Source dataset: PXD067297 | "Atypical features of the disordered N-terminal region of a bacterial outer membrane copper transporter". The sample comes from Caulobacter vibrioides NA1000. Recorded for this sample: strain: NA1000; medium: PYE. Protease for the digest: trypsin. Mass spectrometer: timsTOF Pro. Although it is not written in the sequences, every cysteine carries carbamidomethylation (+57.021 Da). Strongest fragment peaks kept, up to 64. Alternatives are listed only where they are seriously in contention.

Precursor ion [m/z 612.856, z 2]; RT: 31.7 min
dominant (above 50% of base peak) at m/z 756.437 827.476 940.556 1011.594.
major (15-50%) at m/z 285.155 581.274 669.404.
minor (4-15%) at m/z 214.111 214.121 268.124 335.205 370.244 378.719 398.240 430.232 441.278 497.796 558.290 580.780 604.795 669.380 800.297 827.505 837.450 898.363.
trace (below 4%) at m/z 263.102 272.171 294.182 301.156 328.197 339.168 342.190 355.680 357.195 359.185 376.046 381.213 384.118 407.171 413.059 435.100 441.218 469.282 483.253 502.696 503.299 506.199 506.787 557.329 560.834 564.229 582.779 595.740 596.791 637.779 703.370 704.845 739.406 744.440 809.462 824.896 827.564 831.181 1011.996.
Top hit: NVAIASPNAIVR (confidence 90%)
Monoisotopic mass: 1223.6986 Da; Share of listed intensity explained: 72%; Backbone bonds with an ion: 5 of 11; Taxon: Caulobacter vibrioides; Neutral mass: 1223.697 Da; Residues the ladder does not order: N1-V2, P7-R12
Identified fragments:
- y(8), 827.476
- y(9), 940.556
- y(10), 1011.594
- y(7), 756.437
- y(6), 669.404
- b(3), 285.155
- b(2), 214.121
- b(4), 398.240
- y(3)-NH3, 370.244
- y(6)²⁺, 335.205
- y(10)-NH3²⁺, 497.796
- b(3)-NH3, 268.124
- y(4)-NH3, 441.278
- y(7)²⁺, 378.719
- b(5), 469.282
- y(8)-H2O, 809.462
- y(7)-NH3, 739.406
- b(4)-NH3, 381.213